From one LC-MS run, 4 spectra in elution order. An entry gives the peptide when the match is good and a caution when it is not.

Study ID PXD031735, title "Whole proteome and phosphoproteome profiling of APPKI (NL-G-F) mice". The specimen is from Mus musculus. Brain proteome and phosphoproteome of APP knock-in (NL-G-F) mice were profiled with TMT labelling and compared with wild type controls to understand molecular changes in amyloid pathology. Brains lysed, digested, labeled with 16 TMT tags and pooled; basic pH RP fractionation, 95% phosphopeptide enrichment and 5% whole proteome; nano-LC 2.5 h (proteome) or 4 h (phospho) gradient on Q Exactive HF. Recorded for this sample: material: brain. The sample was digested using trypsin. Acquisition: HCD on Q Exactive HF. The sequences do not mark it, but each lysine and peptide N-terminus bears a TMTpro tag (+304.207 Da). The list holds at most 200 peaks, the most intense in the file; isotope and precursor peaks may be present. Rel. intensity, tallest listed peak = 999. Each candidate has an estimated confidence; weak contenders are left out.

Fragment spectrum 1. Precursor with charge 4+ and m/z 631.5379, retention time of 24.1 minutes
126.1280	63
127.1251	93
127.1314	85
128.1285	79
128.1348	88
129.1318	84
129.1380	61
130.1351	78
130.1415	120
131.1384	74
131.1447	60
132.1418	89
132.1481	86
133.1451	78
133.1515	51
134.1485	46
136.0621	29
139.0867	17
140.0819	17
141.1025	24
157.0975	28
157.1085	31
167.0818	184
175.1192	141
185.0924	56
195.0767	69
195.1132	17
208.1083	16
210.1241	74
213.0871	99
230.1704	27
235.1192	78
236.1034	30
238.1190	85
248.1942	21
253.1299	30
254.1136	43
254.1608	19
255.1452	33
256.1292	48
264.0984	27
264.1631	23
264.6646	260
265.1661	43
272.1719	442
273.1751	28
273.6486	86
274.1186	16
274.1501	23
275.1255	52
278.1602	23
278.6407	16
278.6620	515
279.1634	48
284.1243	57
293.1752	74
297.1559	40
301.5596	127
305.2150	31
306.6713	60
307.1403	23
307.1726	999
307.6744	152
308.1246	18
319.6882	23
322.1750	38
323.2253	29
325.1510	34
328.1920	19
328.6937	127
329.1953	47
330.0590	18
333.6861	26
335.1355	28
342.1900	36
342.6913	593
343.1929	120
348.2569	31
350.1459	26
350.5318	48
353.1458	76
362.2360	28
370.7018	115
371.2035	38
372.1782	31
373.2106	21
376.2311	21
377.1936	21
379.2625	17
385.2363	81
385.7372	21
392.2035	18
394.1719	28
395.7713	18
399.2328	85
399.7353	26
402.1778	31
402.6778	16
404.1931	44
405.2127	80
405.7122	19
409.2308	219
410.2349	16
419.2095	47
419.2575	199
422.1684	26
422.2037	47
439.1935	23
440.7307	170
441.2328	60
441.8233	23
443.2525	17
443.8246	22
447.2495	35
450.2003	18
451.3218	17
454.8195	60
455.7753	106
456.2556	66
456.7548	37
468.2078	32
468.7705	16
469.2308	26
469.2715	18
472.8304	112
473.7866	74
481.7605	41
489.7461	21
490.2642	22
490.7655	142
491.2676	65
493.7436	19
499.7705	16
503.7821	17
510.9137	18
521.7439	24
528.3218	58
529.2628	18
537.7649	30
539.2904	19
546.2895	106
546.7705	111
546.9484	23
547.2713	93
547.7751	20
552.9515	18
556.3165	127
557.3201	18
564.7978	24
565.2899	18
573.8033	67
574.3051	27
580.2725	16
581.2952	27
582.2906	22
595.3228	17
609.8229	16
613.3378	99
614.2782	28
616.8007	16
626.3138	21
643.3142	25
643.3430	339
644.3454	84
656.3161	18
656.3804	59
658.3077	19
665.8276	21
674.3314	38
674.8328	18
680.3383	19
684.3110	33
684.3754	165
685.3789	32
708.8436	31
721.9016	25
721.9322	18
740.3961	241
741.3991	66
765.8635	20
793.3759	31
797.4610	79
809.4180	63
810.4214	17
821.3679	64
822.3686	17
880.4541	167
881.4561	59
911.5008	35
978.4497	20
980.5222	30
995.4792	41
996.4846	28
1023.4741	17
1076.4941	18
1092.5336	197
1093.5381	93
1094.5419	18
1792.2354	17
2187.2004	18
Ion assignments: 175.1192 -> y1+ +R, 272.1719 -> y2+ +P, 409.2308 -> y3+ +H, 546.2895 -> y4+ +H, 273.6486 -> y4++, 643.3430 -> y5+ +P, 322.1750 -> y5++, 740.3961 -> y6+ +P, 370.7018 -> y6++, 450.2003 -> y12+++, 362.2360 -> b1+ +G, 419.2575 -> b2+ +G, 556.3165 -> b3+ +H, 278.6620 -> b3++, 613.3378 -> b4+ +G, 307.1726 -> b4++, 684.3754 -> b5+ +A, 342.6913 -> b5++, 797.4610 -> b6+ +I, 399.2328 -> b6++, 911.5008 -> b7+ +N, 456.2556 -> b7++, 157.1085 -> y1-H2O+, 254.1608 -> y2-H2O+, 255.1452 -> y2-NH3+, 392.2035 -> y3-NH3+, 529.2628 -> y4-NH3+, 626.3138 -> y5-NH3+, 809.4180 -> y7-H3PO4+, 405.2127 -> y7-H3PO4++, 880.4541 -> y8-H3PO4+, 440.7307 -> y8-H3PO4++, 995.4792 -> y9-H3PO4+, 1092.5336 -> y10-H3PO4+, 546.7705 -> y10-H3PO4++, 582.2906 -> y11-H3PO4++, 674.3314 -> y13-H3PO4++, 595.3228 -> b4-H2O+, 333.6861 -> b5-H2O++, 447.2495 -> b7-H2O++, 980.5222 -> b8-H3PO4+, 490.7655 -> b8-H3PO4++, 539.2904 -> b9-H3PO4++, 658.3077 -> b11-H2O++, 528.3218 -> a3+, 656.3804 -> a5+, 157.0975 -> int PS-CO, 167.0818 -> int PS-H2O, 185.0924 -> int PS, 195.1132 -> int PP, 213.0871 -> int PD, 235.1192 -> int PH, 238.1190 -> int PSA-H2O, 256.1292 -> int PSA, 275.1255 -> int HH, 284.1243 -> int APD, 372.1782 -> int PHH, 468.2078 -> int PSAPD, 469.2308 -> int PPHH, 305.2150 -> whole tag, 126.1280 -> tag reporter, 127.1251 -> tag reporter, 127.1314 -> tag reporter, 128.1285 -> tag reporter, 128.1348 -> tag reporter, 129.1318 -> tag reporter, 129.1380 -> tag reporter, 130.1351 -> tag reporter, 130.1415 -> tag reporter, 131.1384 -> tag reporter, 131.1447 -> tag reporter, 132.1418 -> tag reporter, 132.1481 -> tag reporter, 133.1451 -> tag reporter, 133.1515 -> tag reporter, 134.1485 -> tag reporter, 273.1751 -> y2+ M+1, 274.1501 -> y4++ M+1, 279.1634 -> b3++ M+1, 307.6744 -> b4++ M+1, 343.1929 -> b5++ M+1, 371.2035 -> y6++ M+1, 399.7353 -> b6++ M+1, 405.7122 -> y7-H3PO4++ M+1, 410.2349 -> y3+ M+1, 441.2328 -> y8-H3PO4++ M+1, 456.7548 -> b7++ M+1, 491.2676 -> b8-H3PO4++ M+1, 547.2713 -> y10-H3PO4++ M+1, 547.7751 -> y10-H3PO4++ M+2, 557.3201 -> b3+ M+1, 644.3454 -> y5+ M+1, 674.8328 -> y13-H3PO4++ M+1, 685.3789 -> b5+ M+1, 741.3991 -> y6+ M+1, 810.4214 -> y7-H3PO4+ M+1, 881.4561 -> y8-H3PO4+ M+1, 996.4846 -> y9-H3PO4+ M+1, 1093.5381 -> y10-H3PO4+ M+1, 1094.5419 -> y10-H3PO4+ M+2
ID: GGHGAINS[Phospho]PSAPDAS[Phospho]PPHHPR (99%)
Error: +1.9 ppm; Intensity explained: 73%; Organism: Mus musculus

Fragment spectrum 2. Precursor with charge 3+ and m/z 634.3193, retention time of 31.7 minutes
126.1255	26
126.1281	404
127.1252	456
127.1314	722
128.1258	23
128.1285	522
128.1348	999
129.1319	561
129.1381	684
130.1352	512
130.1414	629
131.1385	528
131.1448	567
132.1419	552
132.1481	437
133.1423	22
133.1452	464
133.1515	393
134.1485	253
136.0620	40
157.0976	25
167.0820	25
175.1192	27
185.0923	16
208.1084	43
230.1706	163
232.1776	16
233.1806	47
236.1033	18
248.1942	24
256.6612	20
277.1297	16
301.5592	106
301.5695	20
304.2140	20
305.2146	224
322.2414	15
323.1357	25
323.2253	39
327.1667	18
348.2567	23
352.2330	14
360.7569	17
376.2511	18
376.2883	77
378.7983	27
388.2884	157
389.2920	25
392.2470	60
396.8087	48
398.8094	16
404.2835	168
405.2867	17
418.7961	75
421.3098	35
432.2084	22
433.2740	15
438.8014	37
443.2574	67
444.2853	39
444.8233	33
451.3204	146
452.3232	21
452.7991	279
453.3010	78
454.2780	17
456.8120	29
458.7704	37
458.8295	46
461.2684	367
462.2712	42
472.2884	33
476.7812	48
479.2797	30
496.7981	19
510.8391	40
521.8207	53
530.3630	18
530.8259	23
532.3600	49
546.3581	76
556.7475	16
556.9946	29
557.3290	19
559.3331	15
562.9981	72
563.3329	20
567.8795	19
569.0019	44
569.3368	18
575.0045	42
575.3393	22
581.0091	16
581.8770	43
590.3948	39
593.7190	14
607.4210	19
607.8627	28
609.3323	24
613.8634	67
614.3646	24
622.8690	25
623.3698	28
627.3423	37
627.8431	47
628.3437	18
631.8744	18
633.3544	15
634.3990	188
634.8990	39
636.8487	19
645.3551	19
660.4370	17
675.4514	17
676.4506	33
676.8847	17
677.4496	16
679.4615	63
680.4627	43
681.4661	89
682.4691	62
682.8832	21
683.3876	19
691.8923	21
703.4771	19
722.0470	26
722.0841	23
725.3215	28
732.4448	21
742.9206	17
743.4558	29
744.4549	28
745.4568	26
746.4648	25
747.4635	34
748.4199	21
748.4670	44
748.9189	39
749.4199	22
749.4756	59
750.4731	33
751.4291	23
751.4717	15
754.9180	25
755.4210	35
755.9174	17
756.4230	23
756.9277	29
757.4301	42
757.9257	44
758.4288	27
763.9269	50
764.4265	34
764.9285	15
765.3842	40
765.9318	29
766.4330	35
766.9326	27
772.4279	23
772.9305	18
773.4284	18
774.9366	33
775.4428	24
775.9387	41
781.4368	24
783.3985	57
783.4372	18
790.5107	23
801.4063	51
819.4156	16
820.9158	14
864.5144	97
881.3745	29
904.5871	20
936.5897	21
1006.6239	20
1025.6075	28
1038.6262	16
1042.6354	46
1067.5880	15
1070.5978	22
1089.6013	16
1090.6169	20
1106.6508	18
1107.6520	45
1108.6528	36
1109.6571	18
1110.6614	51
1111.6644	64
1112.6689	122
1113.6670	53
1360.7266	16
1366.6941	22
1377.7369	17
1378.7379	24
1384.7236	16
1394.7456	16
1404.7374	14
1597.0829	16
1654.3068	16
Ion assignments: 451.3204 -> y1+ +K, 607.4210 -> y2+ +R, 304.2140 -> y2++, 360.7569 -> y3++ +L, 904.5871 -> y5+ +PS, 452.7991 -> y5++, 392.2470 -> b1+ +S, 590.3948 -> y2-NH3+, 703.4771 -> y3-NH3+, 790.5107 -> y4-NH3+, 444.2853 -> y5-NH3++, 530.8259 -> y7-H3PO4++, 622.8690 -> y9-H3PO4++, 461.2684 -> b2-H3PO4+, 645.3551 -> b4-H3PO4+, 725.3215 -> b4-H2O+, 454.2780 -> int PSLR, 305.2146 -> whole tag, 126.1255 -> tag reporter, 126.1281 -> tag reporter, 127.1252 -> tag reporter, 127.1314 -> tag reporter, 128.1258 -> tag reporter, 128.1285 -> tag reporter, 128.1348 -> tag reporter, 129.1319 -> tag reporter, 129.1381 -> tag reporter, 130.1352 -> tag reporter, 130.1414 -> tag reporter, 131.1385 -> tag reporter, 131.1448 -> tag reporter, 132.1419 -> tag reporter, 132.1481 -> tag reporter, 133.1423 -> tag reporter, 133.1452 -> tag reporter, 133.1515 -> tag reporter, 134.1485 -> tag reporter, 452.3232 -> y1+ M+1, 453.3010 -> y5++ M+1, 462.2712 -> b2-H3PO4+ M+1, 623.3698 -> y9-H3PO4++ M+1
ID: SS[Phospho]PSSS[Phospho]PSLRK (65%); alternatively SS[Phospho]PSS[Phospho]SPSLRK (20%); alternatively SS[Phospho]PS[Phospho]SSPSLRK (5%)
Organism: Mus musculus

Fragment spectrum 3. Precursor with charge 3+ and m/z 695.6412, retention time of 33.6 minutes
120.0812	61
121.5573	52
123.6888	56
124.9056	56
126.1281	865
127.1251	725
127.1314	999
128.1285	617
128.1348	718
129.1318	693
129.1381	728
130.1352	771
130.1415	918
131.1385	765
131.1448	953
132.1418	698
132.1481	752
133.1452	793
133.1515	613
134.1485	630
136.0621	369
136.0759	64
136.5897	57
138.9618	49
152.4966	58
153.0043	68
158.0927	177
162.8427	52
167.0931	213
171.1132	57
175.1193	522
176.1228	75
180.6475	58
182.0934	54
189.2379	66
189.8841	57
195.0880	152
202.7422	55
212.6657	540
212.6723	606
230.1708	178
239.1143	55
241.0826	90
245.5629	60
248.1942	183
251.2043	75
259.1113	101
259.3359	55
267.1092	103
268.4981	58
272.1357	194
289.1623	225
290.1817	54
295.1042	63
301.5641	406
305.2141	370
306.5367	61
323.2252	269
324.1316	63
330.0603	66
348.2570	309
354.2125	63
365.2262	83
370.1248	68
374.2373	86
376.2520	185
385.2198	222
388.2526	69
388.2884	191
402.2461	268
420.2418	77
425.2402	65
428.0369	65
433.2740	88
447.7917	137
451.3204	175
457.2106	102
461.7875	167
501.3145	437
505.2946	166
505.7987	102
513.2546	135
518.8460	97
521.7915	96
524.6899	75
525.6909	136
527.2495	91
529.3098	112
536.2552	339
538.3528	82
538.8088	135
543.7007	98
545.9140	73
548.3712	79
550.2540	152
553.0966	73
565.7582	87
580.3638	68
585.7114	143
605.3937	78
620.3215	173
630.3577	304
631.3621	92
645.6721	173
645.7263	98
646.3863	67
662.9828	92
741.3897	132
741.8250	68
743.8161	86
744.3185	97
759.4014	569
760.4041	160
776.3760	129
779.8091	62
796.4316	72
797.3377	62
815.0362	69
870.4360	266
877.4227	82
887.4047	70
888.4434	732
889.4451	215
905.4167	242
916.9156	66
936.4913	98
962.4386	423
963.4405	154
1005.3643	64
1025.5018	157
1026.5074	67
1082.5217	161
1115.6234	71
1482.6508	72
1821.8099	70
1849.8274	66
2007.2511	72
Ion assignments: 175.1193 -> y1+ +R, 289.1623 -> y3+ +GG, 402.2461 -> y4+ +L, 501.3145 -> y5+ +V, 630.3577 -> y6+ +E, 759.4014 -> y7+ +E, 888.4434 -> y8+ +E, 1025.5018 -> y9+ +H, 513.2546 -> y9++, 1082.5217 -> y10+ +G, 376.2520 -> b1+ +A, 505.2946 -> b2+ +E, 620.3215 -> b3+ +D, 158.0927 -> y1-NH3+, 272.1357 -> y3-NH3+, 385.2198 -> y4-NH3+, 741.3897 -> y7-H2O+, 870.4360 -> y8-H2O+, 1482.6508 -> y14-H3PO4+, 741.8250 -> y14-H3PO4++, 776.3760 -> b5-H3PO4+, 905.4167 -> b6-H3PO4+, 962.4386 -> b7-H3PO4+, 550.2540 -> b8-H3PO4++, 743.8161 -> b11-H3PO4++, 348.2570 -> a1+, 662.9828 -> parent-H3PO4+++, 167.0931 -> int GH-CO, 171.1132 -> int LG, 195.0880 -> int GH, 239.1143 -> int HE-CO, 267.1092 -> int HE, 324.1316 -> int EGH, 305.2141 -> whole tag, 126.1281 -> tag reporter, 127.1251 -> tag reporter, 127.1314 -> tag reporter, 128.1285 -> tag reporter, 128.1348 -> tag reporter, 129.1318 -> tag reporter, 129.1381 -> tag reporter, 130.1352 -> tag reporter, 130.1415 -> tag reporter, 131.1385 -> tag reporter, 131.1448 -> tag reporter, 132.1418 -> tag reporter, 132.1481 -> tag reporter, 133.1452 -> tag reporter, 133.1515 -> tag reporter, 134.1485 -> tag reporter, 176.1228 -> y1+ M+1, 631.3621 -> y6+ M+1, 744.3185 -> b11-H3PO4++ M+1, 760.4041 -> y7+ M+1, 889.4451 -> y8+ M+1, 963.4405 -> b7-H3PO4+ M+1, 1026.5074 -> y9+ M+1
ID: AEDS[Phospho]SEGHEEEVLGGR (70%); alternatively AEDSS[Phospho]EGHEEEVLGGR (30%)
Organism: Mus musculus

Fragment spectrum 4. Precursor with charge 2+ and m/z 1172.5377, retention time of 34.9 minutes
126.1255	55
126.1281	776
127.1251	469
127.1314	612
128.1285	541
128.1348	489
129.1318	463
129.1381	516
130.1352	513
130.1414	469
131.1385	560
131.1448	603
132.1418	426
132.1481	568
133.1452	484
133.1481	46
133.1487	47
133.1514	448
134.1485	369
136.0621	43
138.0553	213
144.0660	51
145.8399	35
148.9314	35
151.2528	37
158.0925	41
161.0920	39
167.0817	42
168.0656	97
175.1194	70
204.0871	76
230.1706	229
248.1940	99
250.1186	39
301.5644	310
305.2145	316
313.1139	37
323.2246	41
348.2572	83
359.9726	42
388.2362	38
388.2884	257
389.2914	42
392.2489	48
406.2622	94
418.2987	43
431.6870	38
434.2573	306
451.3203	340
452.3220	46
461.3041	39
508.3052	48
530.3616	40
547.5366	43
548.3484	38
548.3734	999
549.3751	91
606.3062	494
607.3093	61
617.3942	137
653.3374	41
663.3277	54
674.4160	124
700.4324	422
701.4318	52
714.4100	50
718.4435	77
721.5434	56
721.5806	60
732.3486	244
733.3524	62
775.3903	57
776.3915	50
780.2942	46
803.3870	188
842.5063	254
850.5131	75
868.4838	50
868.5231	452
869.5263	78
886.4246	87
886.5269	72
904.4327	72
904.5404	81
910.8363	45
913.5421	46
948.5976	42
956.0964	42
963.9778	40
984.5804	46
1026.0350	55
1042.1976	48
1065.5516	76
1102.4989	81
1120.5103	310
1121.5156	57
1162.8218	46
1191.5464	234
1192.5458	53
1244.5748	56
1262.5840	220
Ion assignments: 451.3203 -> y1+ +K, 548.3734 -> y2+ +P, 434.2573 -> b1+ +E, 606.3062 -> b3+ +GD, 663.3277 -> b4+ +G, 530.3616 -> y2-H2O+, 617.3942 -> y3-H3PO4+, 718.4435 -> y4-H3PO4+, 886.5269 -> y6-H3PO4+, 732.3486 -> b5-H3PO4+, 803.3870 -> b6-H3PO4+, 904.4327 -> b7-H3PO4+, 1120.5103 -> b9-H3PO4+, 1191.5464 -> b10-H3PO4+, 1262.5840 -> b11-H3PO4+, 406.2622 -> a1+, 305.2145 -> whole tag, 126.1255 -> tag reporter, 126.1281 -> tag reporter, 127.1251 -> tag reporter, 127.1314 -> tag reporter, 128.1285 -> tag reporter, 128.1348 -> tag reporter, 129.1318 -> tag reporter, 129.1381 -> tag reporter, 130.1352 -> tag reporter, 130.1414 -> tag reporter, 131.1385 -> tag reporter, 131.1448 -> tag reporter, 132.1418 -> tag reporter, 132.1481 -> tag reporter, 133.1452 -> tag reporter, 133.1481 -> tag reporter, 133.1487 -> tag reporter, 133.1514 -> tag reporter, 134.1485 -> tag reporter, 452.3220 -> y1+ M+1, 549.3751 -> y2+ M+1, 607.3093 -> b3+ M+1, 733.3524 -> b5-H3PO4+ M+1, 1121.5156 -> b9-H3PO4+ M+1, 1192.5458 -> b10-H3PO4+ M+1
ID: EGDGS[Phospho]ATTDAAPATS[Phospho]PK (55%); alternatively EGDGSAT[Phospho]TDAAPATS[Phospho]PK (20%); alternatively EGDGSATT[Phospho]DAAPATS[Phospho]PK (20%)
Organism: Mus musculus